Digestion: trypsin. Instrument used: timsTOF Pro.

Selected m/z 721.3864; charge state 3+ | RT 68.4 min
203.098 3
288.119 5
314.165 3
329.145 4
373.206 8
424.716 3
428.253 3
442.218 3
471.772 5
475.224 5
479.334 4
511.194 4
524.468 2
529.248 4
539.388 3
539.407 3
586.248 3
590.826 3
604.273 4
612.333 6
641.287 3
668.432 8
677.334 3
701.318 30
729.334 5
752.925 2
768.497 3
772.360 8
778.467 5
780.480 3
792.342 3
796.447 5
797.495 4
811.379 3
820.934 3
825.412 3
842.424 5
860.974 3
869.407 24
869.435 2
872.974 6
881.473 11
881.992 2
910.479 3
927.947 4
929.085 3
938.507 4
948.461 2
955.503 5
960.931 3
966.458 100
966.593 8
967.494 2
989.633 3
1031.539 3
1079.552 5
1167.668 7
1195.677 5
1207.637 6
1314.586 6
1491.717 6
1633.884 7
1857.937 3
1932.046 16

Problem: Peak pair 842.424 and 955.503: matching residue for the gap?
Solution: The observed gap, 113.079, agrees with the residue mass of leucine or isoleucine (L/I), 113.084.

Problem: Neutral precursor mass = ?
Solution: First m/z − 1.00728, then × 3: 2161.137 Da.

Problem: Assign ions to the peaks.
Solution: 475.22 y4 | 701.32 y6 | 772.36 y7 | 869.41 y8 | 966.46 y9 | 1079.55 y10 | 1207.64 y11 | 752.93 y14 2+ | 1633.88 y15 | 881.47 y16 2+ | 1932.05 y18 | 288.12 b3 | 729.33 b7 | 842.42 b8 | 955.50 b9 | 329.15 int(QEA)

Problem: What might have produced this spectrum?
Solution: TEGIQEALLKLPPAPENADR
Estimated confidence: almost certain
Alternative assignments: n/a